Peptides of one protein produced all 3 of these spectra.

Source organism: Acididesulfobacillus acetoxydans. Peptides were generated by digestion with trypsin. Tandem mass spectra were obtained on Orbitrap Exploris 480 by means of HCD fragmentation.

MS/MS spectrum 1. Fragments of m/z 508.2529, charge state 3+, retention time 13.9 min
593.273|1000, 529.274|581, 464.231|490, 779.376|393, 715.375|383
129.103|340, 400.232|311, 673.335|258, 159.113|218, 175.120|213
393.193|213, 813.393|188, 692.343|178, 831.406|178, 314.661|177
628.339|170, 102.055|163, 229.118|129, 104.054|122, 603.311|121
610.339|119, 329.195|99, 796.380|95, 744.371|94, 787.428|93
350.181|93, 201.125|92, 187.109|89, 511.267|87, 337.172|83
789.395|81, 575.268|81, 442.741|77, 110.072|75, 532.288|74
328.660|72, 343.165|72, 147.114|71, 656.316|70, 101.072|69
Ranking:
- MKDLNAASVEAAM(ox)R - 98%
Labelled peaks: 102.055 Imm-E | 104.054 Imm-M | 159.113 internal SV-CO | 175.120 y1 | 187.109 internal SV | 201.125 internal DL-CO | 229.118 internal DL | 328.660 b6-NH3 2+ | 329.195 y3-CH4SO | 337.172 b6 2+ | 343.165 internal DLN | 393.193 y3 | 400.232 y4-CH4SO | 464.231 y4 | 529.274 y5-CH4SO | 575.268 y5-H2O | 593.273 y5 | 656.316 b6-NH3 | 673.335 b6 | 692.343 y6 | 715.375 y7-CH4SO | 744.371 b7 | 779.376 y7 | 813.393 b8-H2O | 831.406 b8

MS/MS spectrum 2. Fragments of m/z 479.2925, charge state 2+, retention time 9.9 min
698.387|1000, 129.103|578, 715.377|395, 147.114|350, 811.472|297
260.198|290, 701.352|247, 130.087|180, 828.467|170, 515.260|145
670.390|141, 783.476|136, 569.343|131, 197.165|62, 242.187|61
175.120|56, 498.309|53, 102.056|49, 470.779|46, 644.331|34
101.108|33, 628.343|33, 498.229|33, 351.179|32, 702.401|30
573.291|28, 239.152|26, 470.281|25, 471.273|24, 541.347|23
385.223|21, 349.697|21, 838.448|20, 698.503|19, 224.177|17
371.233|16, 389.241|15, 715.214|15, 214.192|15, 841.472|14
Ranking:
- VREIAELK - 99%
Labelled peaks: 101.108 Imm-K | 102.056 Imm-E | 129.103 y1-H2O | 130.087 y1-NH3 | 147.114 y1 | 239.152 b2-NH3 | 260.198 y2 | 349.697 b6 2+ | 371.233 y3-H2O | 385.223 b3 | 389.241 y3 | 470.779 precursor-NH3 2+ | 498.309 b4 | 541.347 a5 | 569.343 b5 | 670.390 a6 | 698.387 b6 | 702.401 y6 | 783.476 a7 | 811.472 b7
Apparently also in the isolation window: KISIPNER, charge 2, m/z 478.78; its peaks: 175.120 y1 | 242.187 b2 | 515.260 y4 | 628.343 y5 | 715.377 y6 | 828.467 y7

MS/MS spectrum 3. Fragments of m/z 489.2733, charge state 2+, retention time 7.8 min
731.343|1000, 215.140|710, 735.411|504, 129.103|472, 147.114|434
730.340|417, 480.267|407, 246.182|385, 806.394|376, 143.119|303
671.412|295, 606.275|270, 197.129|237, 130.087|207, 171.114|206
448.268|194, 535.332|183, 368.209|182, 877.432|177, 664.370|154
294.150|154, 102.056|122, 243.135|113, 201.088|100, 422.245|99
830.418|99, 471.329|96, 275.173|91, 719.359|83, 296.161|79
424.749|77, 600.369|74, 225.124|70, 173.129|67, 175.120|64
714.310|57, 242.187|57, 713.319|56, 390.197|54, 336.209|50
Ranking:
- EIAELKM(ox)K - 99%
Labelled peaks: 102.056 a1 | 129.103 y1-H2O | 130.087 y1-NH3 | 147.114 y1 | 215.140 a2 | 225.124 b2-H2O | 243.135 b2 | 294.150 y2 | 296.161 b3-H2O | 336.209 y6-CH4SO 2+ | 368.209 y6 2+ | 422.245 y3 | 424.749 y7 2+ | 471.329 y4-CH4SO | 480.267 precursor-H2O 2+ | 535.332 y4 | 664.370 y5 | 671.412 y6-CH4SO | 735.411 y6
Apparently also in the isolation window: VASLSEDGAK, charge 2, m/z 488.75; its peaks: 171.114 b2 | 275.173 y3 | 606.275 y6 | 719.359 y7 | 806.394 y8 | 877.432 y9

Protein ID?
Large ribosomal subunit protein uL11 (rplK, A0A8S0W6S9).

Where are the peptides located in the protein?
VREIAELK (105-112), EIAELKMK (107-114), MKDLNAASVEAAMR (113-126).

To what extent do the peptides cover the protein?
In residues: 22 of 141, or 16%.